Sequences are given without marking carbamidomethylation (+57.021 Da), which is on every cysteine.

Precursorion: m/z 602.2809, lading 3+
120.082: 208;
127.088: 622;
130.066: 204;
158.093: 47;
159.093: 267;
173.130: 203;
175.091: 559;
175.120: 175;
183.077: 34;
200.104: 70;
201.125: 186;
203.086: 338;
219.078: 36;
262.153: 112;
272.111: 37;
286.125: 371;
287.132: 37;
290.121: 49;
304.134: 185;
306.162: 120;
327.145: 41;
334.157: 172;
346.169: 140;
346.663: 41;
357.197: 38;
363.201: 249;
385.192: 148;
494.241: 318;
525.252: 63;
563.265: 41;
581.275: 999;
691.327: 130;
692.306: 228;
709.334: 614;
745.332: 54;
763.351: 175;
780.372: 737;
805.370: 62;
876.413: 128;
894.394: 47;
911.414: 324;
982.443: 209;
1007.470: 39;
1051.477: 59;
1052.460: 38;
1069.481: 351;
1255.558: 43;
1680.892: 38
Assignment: AMTVFWSAMAQSMTSR (prob. 99%)
PTMs: none
Molecular formula: C77H121N21O23S3
Matched intensity: 85%
Cleavages seen: 13 of 15
Order not fixed by the main ion series: A1-M2, V4-F5
Fragment ions: y1 175.120; y2 262.153; y3 363.201; y4 494.241; y5 581.275; y6 709.334; y7 780.372; y8 911.414; y9 982.443; y10 1069.481; y11 1255.558; b2 203.086; b3 304.134; y1-NH3 158.093; y5-H2O 563.265; y6-H2O 691.327; y6-NH3 692.306; y7-NH3 763.351; y8-NH3 894.394; y10-H2O 1051.477; y10-NH3 1052.460; b3-H2O 286.125; b4-H2O 385.192; b7-H2O 805.370; b8-H2O 876.413; a2 175.091; internal TV-CO 173.130; internal AQ 200.104; internal TV 201.125; internal SAM 290.121; internal FW-CO 306.162; internal FW 334.157; imm. F 120.082; imm. W 159.093

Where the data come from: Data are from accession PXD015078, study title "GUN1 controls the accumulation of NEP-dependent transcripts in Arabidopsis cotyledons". The sample material stems from Arabidopsis thaliana. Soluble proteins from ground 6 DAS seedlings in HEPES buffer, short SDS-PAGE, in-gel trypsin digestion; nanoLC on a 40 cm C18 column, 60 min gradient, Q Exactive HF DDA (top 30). Digestion was done with trypsin.